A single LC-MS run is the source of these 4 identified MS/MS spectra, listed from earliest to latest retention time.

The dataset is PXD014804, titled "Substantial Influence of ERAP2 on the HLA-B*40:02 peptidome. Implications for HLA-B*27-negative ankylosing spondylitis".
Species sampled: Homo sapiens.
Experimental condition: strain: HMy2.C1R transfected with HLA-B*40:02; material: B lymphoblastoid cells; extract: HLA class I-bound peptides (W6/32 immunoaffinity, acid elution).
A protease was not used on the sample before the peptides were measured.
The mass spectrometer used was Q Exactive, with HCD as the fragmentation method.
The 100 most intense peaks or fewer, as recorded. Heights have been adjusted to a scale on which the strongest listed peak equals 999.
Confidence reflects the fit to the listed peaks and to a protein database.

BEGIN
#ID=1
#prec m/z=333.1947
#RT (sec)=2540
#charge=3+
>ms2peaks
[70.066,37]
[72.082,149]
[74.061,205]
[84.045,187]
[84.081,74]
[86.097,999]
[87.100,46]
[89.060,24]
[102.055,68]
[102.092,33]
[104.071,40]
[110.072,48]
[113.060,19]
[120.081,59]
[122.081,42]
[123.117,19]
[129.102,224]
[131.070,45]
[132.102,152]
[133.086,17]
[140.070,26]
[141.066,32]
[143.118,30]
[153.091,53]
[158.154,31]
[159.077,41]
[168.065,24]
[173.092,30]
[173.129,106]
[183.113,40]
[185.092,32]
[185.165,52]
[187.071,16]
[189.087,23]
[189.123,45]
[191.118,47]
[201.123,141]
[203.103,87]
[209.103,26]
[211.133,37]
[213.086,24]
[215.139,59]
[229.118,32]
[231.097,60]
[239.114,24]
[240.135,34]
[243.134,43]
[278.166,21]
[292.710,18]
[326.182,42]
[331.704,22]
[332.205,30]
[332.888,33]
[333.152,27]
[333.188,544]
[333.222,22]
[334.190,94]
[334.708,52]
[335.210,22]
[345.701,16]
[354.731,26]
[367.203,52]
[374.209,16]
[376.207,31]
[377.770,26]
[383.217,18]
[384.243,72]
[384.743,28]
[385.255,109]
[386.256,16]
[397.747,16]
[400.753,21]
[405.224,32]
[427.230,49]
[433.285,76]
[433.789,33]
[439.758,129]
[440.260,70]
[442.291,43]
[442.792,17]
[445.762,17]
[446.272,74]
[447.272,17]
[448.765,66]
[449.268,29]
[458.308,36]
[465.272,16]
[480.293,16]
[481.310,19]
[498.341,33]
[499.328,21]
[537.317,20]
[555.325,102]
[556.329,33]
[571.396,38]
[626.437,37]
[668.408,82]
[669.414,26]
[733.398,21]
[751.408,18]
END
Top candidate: TEVLKTHGL (0.99)
Ions assigned: imm. V at 72.082, a1 at 74.061, imm. E-H2O at 84.045, imm. K-NH3 at 84.081, imm. L/I at 86.097, imm. L/I M+1 at 87.100, imm. E at 102.055, imm. H at 110.072, y1 at 132.102, y2 at 189.123, internal EV-CO at 201.123, a2 at 203.103, b2-H2O at 213.086, internal EV at 229.118, b2 at 231.097, internal TH at 239.114, y5²⁺ at 278.166, y3 at 326.182, y7²⁺ at 384.243, y7²⁺ M+1 at 384.743, y4 at 427.230, y8-H2O²⁺ at 439.758, y8-H2O²⁺ M+1 at 440.260, y8²⁺ at 448.765, y8²⁺ M+1 at 449.268, internal LKTH at 480.293, y5-H2O at 537.317, y5 at 555.325, y5 M+1 at 556.329, y6 at 668.408, y6 M+1 at 669.414

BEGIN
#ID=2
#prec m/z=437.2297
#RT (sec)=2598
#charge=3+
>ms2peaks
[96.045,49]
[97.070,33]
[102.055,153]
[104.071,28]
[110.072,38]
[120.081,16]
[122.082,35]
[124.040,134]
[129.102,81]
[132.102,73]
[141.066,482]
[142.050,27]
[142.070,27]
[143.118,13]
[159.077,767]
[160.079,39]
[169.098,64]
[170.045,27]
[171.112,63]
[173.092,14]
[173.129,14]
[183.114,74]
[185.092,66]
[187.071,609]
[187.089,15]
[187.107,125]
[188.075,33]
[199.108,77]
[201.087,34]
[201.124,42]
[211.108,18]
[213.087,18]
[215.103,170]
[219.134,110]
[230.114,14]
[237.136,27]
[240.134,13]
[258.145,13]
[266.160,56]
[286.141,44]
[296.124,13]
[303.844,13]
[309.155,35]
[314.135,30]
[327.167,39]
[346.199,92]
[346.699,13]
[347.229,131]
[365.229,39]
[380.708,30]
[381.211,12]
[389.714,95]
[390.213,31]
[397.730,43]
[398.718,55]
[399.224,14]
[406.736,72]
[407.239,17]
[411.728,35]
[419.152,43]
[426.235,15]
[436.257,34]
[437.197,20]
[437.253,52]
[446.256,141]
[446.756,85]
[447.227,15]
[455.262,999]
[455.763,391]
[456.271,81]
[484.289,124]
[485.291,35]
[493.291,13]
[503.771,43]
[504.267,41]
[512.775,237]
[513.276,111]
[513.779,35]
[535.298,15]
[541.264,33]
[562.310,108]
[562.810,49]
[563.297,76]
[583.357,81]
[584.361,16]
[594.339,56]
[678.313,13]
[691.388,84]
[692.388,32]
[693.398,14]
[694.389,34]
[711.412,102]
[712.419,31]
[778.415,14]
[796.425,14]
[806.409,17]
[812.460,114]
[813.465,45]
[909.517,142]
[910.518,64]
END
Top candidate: GEVDPTQVHKSL (0.99)
Ions assigned: imm. E at 102.055, imm. H at 110.072, y1 at 132.102, a2 at 159.077, a2 M+1 at 160.079, internal PT-CO at 171.112, internal DP-CO at 185.092, b2 at 187.071, internal VD-CO at 187.107, b2 M+1 at 188.075, internal PT at 199.108, y2-H2O at 201.124, internal DP at 213.087, internal VD at 215.103, y2 at 219.134, internal TQ at 230.114, internal VH at 237.136, a3 at 258.145, internal HK at 266.160, b3 at 286.141, internal DPT-H2O at 296.124, internal PTQ-H2O at 309.155, internal DPT at 314.135, internal PTQ at 327.167, y3 at 347.229, internal VHK at 365.229, y7-H2O²⁺ at 397.730, y7²⁺ at 406.736, y7²⁺ M+1 at 407.239, internal PTQV at 426.235, y8-H2O²⁺ at 446.256, y8-H2O²⁺ M+1 at 446.756, y8²⁺ at 455.262, y8²⁺ M+1 at 455.763, y4 at 484.289, y4 M+1 at 485.291, internal QVHK at 493.291, y9-H2O²⁺ at 503.771, y9²⁺ at 512.775, y9²⁺ M+1 at 513.276, y9²⁺ M+2 at 513.779, y10²⁺ at 562.310, y10²⁺ M+1 at 562.810, internal PTQVH at 563.297, y5 at 583.357, y5 M+1 at 584.361, internal PTQVHK at 691.388, internal PTQVHK M+1 at 692.388, internal PTQVHK M+2 at 693.398, y6-NH3 at 694.389, y6 at 711.412, y6 M+1 at 712.419, y7 at 812.460, y7 M+1 at 813.465, y8 at 909.517, y8 M+1 at 910.518

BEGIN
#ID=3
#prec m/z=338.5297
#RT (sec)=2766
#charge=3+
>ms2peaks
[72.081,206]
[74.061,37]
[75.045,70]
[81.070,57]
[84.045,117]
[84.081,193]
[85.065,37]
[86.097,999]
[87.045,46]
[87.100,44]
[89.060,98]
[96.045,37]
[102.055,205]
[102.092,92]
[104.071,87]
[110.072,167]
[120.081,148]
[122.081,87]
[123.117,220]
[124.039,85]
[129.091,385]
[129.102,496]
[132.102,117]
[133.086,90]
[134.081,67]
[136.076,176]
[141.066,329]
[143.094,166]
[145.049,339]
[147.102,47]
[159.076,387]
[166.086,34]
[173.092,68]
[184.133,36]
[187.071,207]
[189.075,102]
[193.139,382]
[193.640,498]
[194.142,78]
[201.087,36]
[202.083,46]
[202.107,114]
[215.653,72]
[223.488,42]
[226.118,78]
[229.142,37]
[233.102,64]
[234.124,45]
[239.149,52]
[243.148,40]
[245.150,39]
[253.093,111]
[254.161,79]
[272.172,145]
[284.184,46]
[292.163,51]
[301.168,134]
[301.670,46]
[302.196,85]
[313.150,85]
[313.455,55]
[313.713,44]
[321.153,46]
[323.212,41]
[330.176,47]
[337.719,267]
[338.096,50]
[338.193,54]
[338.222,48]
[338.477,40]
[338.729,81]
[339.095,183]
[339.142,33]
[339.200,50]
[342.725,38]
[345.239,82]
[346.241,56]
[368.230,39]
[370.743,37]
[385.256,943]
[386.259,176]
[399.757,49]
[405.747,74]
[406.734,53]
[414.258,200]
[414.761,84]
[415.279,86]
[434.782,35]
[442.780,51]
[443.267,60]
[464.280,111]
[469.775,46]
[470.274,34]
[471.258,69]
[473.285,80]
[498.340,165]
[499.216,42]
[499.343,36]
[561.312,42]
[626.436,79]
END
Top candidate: GESNKIPRL (0.99)
Ions assigned: imm. E-H2O at 84.045, imm. K-NH3 at 84.081, imm. L/I at 86.097, imm. L/I M+1 at 87.100, imm. E at 102.055, y1 at 132.102, a2 at 159.076, b2 at 187.071, internal SNK at 330.176, y3-NH3 at 368.230, y6²⁺ at 370.743, y3 at 385.256, y3 M+1 at 386.259, y7-NH3²⁺ at 405.747, y7²⁺ at 414.258, y7²⁺ M+1 at 414.761, y8-H2O²⁺ at 469.775, y8-H2O²⁺ M+1 at 470.274, y4 at 498.340, b5-NH3 at 499.216, y4 M+1 at 499.343, y5 at 626.436

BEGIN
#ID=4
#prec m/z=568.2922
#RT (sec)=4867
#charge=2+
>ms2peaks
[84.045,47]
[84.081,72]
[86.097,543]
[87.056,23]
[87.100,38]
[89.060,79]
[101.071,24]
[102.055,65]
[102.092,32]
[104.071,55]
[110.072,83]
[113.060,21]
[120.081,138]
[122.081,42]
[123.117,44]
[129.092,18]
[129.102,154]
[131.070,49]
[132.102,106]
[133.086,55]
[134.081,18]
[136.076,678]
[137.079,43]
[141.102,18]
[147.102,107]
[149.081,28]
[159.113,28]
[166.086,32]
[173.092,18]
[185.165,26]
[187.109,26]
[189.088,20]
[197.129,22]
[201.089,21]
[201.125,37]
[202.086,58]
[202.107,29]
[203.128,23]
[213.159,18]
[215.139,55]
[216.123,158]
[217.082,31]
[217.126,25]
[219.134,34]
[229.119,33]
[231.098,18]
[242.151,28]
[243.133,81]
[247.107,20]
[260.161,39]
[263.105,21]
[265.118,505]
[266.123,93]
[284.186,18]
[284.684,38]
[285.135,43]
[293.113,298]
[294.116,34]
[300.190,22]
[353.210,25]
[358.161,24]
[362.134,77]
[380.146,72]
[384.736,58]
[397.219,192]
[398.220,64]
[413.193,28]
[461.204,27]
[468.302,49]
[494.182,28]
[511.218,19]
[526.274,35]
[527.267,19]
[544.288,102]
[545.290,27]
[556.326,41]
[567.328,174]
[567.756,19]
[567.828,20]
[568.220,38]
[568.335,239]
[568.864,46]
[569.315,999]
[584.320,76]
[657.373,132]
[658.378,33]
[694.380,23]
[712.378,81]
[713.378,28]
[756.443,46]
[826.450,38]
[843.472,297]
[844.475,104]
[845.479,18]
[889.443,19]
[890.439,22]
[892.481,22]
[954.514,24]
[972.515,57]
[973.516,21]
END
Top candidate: YESVLFHQL (0.99)
Ions assigned: imm. E-H2O at 84.045, imm. L/I at 86.097, imm. L/I M+1 at 87.100, imm. Q at 101.071, imm. E at 102.055, imm. H at 110.072, imm. F at 120.081, y1 at 132.102, imm. Y at 136.076, imm. Y M+1 at 137.079, internal SV-CO at 159.113, internal VL-CO at 185.165, internal SV at 187.109, internal ES-CO at 189.088, internal VL at 213.159, internal ES at 217.082, y2-H2O at 242.151, y2-NH3 at 243.133, y2 at 260.161, a2 at 265.118, internal HQ at 266.123, internal FH at 285.135, b2 at 293.113, b2 M+1 at 294.116, internal SVL at 300.190, b3-H2O at 362.134, b3 at 380.146, y3 at 397.219, internal LFH at 398.220, internal FHQ at 413.193, b4-H2O at 461.204, y4-H2O at 526.274, y4-NH3 at 527.267, y4 at 544.288, y4 M+1 at 545.290, y5 at 657.373, y5 M+1 at 658.378, y6 at 756.443, y7-NH3 at 826.450, y7 at 843.472, y7 M+1 at 844.475, y7 M+2 at 845.479, y8-H2O at 954.514, y8 at 972.515, y8 M+1 at 973.516